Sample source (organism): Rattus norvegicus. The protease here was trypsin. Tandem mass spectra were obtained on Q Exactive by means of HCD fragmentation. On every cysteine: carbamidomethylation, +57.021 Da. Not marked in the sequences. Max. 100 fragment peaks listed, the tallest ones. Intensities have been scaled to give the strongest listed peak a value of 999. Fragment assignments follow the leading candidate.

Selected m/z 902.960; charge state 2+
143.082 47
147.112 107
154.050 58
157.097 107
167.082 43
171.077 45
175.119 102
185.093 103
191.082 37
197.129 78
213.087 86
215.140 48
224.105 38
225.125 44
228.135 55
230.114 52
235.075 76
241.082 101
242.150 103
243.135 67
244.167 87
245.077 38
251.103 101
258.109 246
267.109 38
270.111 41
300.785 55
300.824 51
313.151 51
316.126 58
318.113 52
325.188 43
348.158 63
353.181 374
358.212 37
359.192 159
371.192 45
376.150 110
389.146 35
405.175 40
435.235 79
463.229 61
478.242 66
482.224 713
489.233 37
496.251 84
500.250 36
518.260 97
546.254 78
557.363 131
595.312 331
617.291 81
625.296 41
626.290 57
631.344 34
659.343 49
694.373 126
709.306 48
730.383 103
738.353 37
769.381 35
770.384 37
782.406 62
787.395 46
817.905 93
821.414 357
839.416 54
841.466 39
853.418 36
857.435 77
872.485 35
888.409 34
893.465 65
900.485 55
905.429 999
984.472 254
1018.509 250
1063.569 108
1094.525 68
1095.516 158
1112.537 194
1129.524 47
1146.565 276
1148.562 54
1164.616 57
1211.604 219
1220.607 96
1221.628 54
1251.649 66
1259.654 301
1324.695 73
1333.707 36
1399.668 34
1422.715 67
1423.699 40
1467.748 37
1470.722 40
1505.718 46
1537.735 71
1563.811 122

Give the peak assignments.
y1	175.119
y3	435.235
y5	709.306
y7	905.429
y8	1018.509
y9	1146.565
y10	1259.654
y11	1422.715
y12	1537.735
y12++	769.381
y13++	817.905
b5	546.254
b6	659.343
b7	787.395
b8	900.485
b13	1467.748
y7-NH3	888.409
y9-NH3	1129.524
b7-NH3	770.384
a5	518.260
a6	631.344
a8	872.485
internal PN[Deamidated]Y	376.150
internal PN[Deamidated]YL	489.233
internal PN[Deamidated]YLQ	617.291

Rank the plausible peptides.
* LGPN[Deamidated]YLQIPVNCPYR [98%]